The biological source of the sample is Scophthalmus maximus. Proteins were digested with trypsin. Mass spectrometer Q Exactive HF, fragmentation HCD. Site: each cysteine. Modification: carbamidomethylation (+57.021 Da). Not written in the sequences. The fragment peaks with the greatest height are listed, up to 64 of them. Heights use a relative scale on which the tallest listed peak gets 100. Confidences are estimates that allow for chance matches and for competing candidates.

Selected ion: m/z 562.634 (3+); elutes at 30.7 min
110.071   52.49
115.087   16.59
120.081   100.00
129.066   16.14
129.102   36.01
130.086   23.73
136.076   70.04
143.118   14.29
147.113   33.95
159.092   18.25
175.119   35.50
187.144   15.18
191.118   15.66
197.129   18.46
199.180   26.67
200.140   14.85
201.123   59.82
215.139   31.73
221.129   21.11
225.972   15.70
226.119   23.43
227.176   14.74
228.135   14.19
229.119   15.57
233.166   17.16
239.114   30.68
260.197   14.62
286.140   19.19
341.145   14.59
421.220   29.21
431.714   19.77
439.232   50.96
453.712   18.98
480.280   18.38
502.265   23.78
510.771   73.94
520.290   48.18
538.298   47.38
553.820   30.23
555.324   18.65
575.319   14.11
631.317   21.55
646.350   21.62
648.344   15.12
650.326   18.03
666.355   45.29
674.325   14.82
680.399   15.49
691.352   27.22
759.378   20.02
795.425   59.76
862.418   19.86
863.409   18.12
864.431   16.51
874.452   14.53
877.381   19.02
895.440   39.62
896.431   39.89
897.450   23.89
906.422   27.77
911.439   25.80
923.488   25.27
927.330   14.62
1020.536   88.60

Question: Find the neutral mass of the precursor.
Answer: M = (m/z − 1.00728) × 3 = 1684.880 Da.

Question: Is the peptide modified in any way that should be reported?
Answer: None.

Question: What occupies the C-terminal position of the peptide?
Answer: It is lysine (K).

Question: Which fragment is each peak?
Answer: 147.113 = y1 +K; 260.197 = y2 +L; 480.280 = y4 +GY; 680.399 = y6 +TV; 795.425 = y7 +D; 923.488 = y8 +Q; 1020.536 = y9 +P; 510.771 = y9²⁺; 239.114 = b2 +HT; 439.232 = b4 +LS; 538.298 = b5 +V; 666.355 = b6 +Q; 129.102 = y1-H2O; 130.086 = y1-NH3; 421.220 = b4-H2O; 520.290 = b5-H2O; 648.344 = b6-H2O; 187.144 = internal-TL-CO; 197.129 = internal-TL-H2O; 200.140 = internal-VQ-CO; 201.123 = internal-LS; 215.139 = internal-TL; 226.119 = internal-QP; 228.135 = internal-VQ; 341.145 = internal-PQD; 110.071 = immonium H; 136.076 = immonium Y

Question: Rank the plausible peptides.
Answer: HTLSVQPQDTVGYLK, near certain, 99%

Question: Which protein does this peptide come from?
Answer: Glutamyl-tRNA(Gln) amidotransferase subunit C, mitochondrial (GATC, A0A6A4SNT5), residues 1518 to 1532 (shared; other genes: 1).

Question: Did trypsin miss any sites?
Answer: None.

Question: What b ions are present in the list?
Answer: b2, b4, b5 and b6.